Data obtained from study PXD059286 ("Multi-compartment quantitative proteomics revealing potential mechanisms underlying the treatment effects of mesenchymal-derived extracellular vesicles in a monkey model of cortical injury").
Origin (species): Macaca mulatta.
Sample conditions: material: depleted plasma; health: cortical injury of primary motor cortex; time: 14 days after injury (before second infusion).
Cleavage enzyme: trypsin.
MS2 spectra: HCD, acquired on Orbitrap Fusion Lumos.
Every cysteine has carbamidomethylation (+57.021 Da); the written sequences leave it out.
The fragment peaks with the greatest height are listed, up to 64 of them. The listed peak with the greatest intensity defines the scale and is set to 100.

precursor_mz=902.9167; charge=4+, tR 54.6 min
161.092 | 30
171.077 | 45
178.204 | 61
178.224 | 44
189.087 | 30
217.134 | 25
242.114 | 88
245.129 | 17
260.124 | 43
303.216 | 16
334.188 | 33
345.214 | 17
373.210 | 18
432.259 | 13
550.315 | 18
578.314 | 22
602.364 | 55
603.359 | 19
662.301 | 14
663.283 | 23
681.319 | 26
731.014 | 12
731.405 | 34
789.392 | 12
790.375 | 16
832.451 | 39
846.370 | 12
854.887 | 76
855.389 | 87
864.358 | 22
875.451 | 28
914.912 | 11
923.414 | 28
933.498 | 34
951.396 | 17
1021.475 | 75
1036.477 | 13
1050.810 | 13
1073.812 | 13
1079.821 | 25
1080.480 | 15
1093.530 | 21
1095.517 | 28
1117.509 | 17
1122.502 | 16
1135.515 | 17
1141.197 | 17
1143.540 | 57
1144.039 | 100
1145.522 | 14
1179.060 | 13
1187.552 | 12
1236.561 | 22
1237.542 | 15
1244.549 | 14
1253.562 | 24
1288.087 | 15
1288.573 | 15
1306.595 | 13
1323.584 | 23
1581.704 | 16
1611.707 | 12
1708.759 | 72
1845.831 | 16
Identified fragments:
303.216 → y2 +RK
432.259 → y3 +E
602.364 → y5 +GL
731.405 → y6 +E
832.451 → y7 +T
933.498 → y8 +T
1093.530 → y9 +C
1253.562 → y10 +C
1611.707 → y14
1708.759 → y15 +P
854.887 → y15(2+)
1845.831 → y16 +H
923.414 → y16(2+)
1021.475 → y18(2+) +PV
681.319 → y18(3+)
1143.540 → y20(2+) +PF
189.087 → b2 +TS
260.124 → b3 +A
373.210 → b4 +L
1122.502 → b11
1236.561 → b12 +N
1323.584 → b13 +S
662.301 → b13(2+)
846.370 → y15-NH3(2+)
914.912 → y16-NH3(2+)
171.077 → b2-H2O
242.114 → b3-H2O
161.092 → a2
345.214 → a4
217.134 → int PF-CO
245.129 → int PF
334.188 → int PVH
855.389 → y15(2+) iso1
1144.039 → y20(2+) iso1
Candidate peptides:
1) TSALSAKSCESNSPFPVHPGTAECCTTEGLERK - 0.99
PTMs: only the fixed ones
Bonds covered: 18 of 32
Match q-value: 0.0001
Stretches of unproven order: T1-S2, S5-S11, P14-F15, P16-V17, G20-E23, G29-L30, R32-K33